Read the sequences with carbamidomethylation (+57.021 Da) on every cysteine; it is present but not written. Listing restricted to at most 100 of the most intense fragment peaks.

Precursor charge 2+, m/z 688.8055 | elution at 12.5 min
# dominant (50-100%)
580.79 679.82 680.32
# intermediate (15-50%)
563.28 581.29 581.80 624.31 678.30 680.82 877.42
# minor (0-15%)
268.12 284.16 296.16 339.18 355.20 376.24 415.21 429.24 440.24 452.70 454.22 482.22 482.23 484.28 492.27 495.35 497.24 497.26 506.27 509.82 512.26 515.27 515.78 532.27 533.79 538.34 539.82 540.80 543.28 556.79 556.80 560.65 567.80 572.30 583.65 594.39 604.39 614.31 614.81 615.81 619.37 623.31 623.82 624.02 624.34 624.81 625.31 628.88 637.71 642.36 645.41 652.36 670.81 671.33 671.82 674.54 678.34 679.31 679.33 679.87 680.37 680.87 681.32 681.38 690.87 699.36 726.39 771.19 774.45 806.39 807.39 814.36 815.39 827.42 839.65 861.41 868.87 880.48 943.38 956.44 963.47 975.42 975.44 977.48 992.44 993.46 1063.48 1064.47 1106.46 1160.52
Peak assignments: y4 (492.27) | y5 +A (563.28) | y6 +D (678.30) | y7 +K (806.39) | y8 +A (877.42) | y9 +D (992.44) | y10 +A (1063.48) | y10 2+ (532.27) | y11 +P (1160.52) | y11 2+ (580.79) | y12 2+ +S (624.31) | b7 (699.36) | b8 +D (814.36) | b12 2+ (614.31) | y9-NH3 (975.44) | b3-H2O (296.16) | b5-H2O (482.22) | a7 (671.33) | parent-H2O 2+ (679.82) | y7 M+1 (807.39) | b8 M+1 (815.39) | y9 M+1 (993.46) | y10 M+1 (1064.47)
First choice: ESPADAKDAARDM
Confidence: 0.99
Other candidates: n/a
PTMs: none
Elemental formula: C54H89N17O23S
Calculated mass: 1375.6038 Da
Precursor mass error: -5.3 ppm
Backbone bonds with an ion: 10 of 12
Precursor neutral mass: 1375.596 Da
Cleavage: one end was not made by the enzyme
Stretches of unproven order: A10-D12

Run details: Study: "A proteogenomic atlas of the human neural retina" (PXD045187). Sample: Homo sapiens. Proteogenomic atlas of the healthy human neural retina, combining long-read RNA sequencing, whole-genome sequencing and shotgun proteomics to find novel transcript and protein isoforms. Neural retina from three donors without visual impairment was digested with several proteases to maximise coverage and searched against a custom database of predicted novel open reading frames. Sample details: material: neural retina; clinical group: healthy (no visual impairment). Cleavage enzyme: chymotrypsin. Recorded on timsTOF Pro 2. Fragment m/z values are accurate only to about 0.5.